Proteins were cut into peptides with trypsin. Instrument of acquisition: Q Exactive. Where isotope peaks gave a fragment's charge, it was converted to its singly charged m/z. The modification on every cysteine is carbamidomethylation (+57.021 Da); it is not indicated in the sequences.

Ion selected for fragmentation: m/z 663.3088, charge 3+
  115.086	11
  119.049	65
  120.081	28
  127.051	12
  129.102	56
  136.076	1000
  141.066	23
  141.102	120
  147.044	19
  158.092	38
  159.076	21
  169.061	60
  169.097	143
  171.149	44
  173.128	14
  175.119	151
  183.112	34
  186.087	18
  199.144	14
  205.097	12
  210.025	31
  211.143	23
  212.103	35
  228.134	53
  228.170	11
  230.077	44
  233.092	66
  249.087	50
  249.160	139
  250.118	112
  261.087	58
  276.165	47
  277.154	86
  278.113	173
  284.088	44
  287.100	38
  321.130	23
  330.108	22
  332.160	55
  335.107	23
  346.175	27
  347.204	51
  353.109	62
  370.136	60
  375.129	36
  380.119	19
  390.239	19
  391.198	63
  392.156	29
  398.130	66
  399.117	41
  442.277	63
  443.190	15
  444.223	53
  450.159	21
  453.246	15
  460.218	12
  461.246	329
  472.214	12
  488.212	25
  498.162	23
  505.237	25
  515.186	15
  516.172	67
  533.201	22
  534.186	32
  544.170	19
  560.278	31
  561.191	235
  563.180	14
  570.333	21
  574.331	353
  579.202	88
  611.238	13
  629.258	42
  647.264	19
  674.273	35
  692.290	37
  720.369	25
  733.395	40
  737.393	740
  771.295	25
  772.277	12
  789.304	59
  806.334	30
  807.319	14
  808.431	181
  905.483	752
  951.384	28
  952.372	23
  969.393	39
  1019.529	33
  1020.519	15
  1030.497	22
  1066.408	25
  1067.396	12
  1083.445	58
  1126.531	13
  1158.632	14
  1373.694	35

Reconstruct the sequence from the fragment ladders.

The precursor is at m/z 663.3088, its charge is 3+, and its neutral mass is 1986.905 Da.

Stepping through the y ions from the C-terminus, beginning from water plus a proton (19.018):
y1 175.119: +156.101 = R
y2 276.165: +101.046 = T
y3 347.204: +71.039 = A
y4 461.246: +114.042 = N
y5 574.331: +113.085 = L/I
y6 737.393: +163.062 = Y
y7 808.431: +71.038 = A
y8 905.483: +97.052 = P
y9 1019.529: +114.046 = N
What remains between the final y ion and the whole peptide (MH+)? 968.38 = a gap of unknown composition

b series, N-terminal end first, starting from the mass of a proton (1.007):
b(n) 579.202: +578.195 = a gap of unknown composition
b(n) 692.290: +113.088 = L/I
b(n) 806.334: +114.044 = N
b(n) 969.393: +163.059 = Y
b(n) 1083.445: +114.052 = N

From these steps alone: [gap 578.195]LNYNPAYLNATR. Leu and Ile weigh the same, so both are written L.

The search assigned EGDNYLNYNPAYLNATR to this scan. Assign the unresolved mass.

The gap of 578.195 is EGDNY, calculated 578.197.
Whole peptide: calculated 1986.907 Da, measured 1986.905.

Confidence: high
Interpreted peaks:
- imm. Y, 136.08
- int(PA-CO), 141.10
- y1-NH3, 158.09
- a2, 159.08
- b2-H2O, 169.06
- int(PA), 169.10
- y1, 175.12
- int(NA), 186.09
- int(NP), 212.10
- int(LN), 228.13
- int(DN), 230.08
- int(YL-CO), 249.16
- int(NY-CO), 250.12
- y2, 276.17
- int(YL), 277.15
- int(NY), 278.11
- b3-H2O, 284.09
- int(GDN), 287.10
- int(PAY), 332.16
- y3, 347.20
- int(NYL), 391.20
- int(NYN), 392.16
- b4-H2O, 398.13
- b4-NH3, 399.12
- y4-NH3, 444.22
- int(GDNY), 450.16
- y8 2+, 453.25
- y4, 461.25
- int(NYLN), 505.24
- b5-H2O, 561.19
- y5, 574.33
- b5, 579.20
- b6-H2O, 674.27
- b6, 692.29
- y6-NH3, 720.37
- y6, 737.39
- b7-NH3, 789.30
- b7, 806.33
- y7, 808.43
- y8, 905.48
- b8-H2O, 951.38
- b8-NH3, 952.37
- b8, 969.39
- y9, 1019.53
- b9-NH3, 1066.41
- b9, 1083.45